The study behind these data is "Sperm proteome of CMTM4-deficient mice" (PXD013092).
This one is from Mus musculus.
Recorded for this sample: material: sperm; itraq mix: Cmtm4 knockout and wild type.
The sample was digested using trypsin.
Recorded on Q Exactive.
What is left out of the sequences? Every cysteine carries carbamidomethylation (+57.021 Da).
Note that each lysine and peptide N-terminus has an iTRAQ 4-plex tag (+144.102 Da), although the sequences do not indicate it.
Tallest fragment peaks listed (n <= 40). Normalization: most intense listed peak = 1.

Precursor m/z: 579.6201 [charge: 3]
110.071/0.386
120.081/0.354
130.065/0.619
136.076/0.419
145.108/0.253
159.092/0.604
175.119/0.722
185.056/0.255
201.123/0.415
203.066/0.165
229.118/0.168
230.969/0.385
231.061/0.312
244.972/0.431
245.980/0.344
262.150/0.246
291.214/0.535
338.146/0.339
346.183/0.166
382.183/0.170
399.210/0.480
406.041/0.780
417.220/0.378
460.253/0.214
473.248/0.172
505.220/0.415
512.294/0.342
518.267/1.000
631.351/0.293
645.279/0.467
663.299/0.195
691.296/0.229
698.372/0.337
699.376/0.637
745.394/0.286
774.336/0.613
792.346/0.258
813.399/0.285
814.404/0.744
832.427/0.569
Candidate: EACWTISNITAGNR - 99%
Molecular formula: C70[13C]3H117N22[15N]O24S
Calculated monoisotopic mass: 1735.8434 Da
Matched intensity: 40%
Backbone bonds with an ion: 10 of 13
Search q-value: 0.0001
Measured neutral mass: 1735.838 Da
Assignments:
m/z 175.119: y1+ +R
m/z 346.183: y3+ +GN
m/z 417.220: y4+ +A
m/z 518.267: y5+ +T
m/z 631.351: y6+ +I
m/z 745.394: y7+ +N
m/z 832.427: y8+ +S
m/z 505.220: b3+ +EAC
m/z 691.296: b4+ +W
m/z 792.346: b5+ +T
m/z 399.210: y4-H2O+
m/z 774.336: b5-H2O+
m/z 663.299: a4+
m/z 159.092: W immonium
m/z 145.108: cleaved tag